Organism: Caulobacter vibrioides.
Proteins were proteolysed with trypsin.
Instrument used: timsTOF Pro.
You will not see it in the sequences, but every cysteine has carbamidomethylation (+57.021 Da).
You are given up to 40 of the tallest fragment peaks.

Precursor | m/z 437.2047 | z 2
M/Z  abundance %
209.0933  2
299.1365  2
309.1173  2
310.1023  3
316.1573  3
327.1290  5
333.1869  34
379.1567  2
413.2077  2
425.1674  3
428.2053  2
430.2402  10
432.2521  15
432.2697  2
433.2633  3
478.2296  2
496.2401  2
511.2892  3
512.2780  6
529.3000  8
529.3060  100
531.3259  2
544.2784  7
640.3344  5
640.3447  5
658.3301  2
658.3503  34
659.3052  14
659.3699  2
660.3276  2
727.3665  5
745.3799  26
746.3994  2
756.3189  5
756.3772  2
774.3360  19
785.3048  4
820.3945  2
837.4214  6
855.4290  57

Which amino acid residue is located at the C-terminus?
Arginine, written R.

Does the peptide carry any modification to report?
No modifications to list.

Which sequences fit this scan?
  VDDNPASR - 0.99

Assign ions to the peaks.
* 316.1573 = y3-NH3
* 327.1290 = int DNP
* 333.1869 = y3
* 379.1567 = y7-NH3++
* 413.2077 = y4-NH3
* 428.2053 = p-H2O++
* 430.2402 = y4
* 544.2784 = y5
* 659.3052 = y6
* 756.3189 = y7-H2O
* 774.3360 = y7